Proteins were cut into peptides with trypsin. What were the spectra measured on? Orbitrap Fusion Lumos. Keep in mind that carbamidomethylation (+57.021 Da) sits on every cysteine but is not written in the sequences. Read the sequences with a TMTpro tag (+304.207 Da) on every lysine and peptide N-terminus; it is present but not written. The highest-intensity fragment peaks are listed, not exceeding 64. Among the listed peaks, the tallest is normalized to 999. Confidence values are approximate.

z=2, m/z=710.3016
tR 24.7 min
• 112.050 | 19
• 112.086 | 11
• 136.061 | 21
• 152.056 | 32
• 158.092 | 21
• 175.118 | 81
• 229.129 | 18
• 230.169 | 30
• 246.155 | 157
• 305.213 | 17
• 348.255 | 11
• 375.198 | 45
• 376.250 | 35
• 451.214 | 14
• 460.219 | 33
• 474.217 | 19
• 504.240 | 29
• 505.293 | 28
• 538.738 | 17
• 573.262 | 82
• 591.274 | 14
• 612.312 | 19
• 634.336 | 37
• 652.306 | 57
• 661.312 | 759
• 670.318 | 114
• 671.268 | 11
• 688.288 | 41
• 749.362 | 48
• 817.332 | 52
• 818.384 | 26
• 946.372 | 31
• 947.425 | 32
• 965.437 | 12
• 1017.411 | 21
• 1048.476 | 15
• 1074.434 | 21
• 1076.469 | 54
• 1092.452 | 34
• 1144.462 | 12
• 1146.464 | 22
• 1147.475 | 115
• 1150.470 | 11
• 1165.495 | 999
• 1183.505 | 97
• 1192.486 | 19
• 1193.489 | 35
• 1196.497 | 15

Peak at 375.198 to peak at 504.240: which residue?
The match is glutamate (E): gap 129.042, residue mass 129.043.

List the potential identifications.
AEEDS[Phospho]EEAR
Match confidence: 0.99

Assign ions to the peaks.
175.12 → y1
246.16 → y2
375.20 → y3
504.24 → y4
376.25 → b1
505.29 → b2
634.34 → b3
749.36 → b4
158.09 → y1-NH3
229.13 → y2-NH3
573.26 → y5-H3PO4
688.29 → y6-H3PO4
817.33 → y7-H3PO4
946.37 → y8-H3PO4
818.38 → b5-H3PO4
947.43 → b6-H3PO4
1076.47 → b7-H3PO4
348.26 → a1
661.31 → precursor-H3PO4²⁺
112.09 → immonium R-NH3
305.21 → whole tag

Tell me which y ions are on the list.
y1, y2, y3 and y4.

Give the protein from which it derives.
Hsp90 co-chaperone Cdc37 (Cdc37, Q61081), residues 137 to 145.

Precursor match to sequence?
m/z (calc) = 710.3016; error = -0.1 ppm.